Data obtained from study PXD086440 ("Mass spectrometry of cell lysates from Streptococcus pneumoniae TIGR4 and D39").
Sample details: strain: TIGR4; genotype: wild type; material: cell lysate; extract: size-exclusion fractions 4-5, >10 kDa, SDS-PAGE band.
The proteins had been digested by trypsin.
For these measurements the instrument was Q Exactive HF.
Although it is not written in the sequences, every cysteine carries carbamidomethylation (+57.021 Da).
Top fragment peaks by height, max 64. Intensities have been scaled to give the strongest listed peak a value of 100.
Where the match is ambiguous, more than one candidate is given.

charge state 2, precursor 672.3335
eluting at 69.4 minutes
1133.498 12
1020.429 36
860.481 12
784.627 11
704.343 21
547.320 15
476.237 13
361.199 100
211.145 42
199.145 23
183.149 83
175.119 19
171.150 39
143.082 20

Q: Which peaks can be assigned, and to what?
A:
175.119  y_1
361.199  y_2
704.343  y_5
211.145  b_2
183.149  a_2

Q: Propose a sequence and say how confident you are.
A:
1. IPLSNDLDDWR 99%

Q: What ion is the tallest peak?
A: m/z 361.199 is y_2: the last 2 residues (WR), charge 1+.

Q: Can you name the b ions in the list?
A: b2.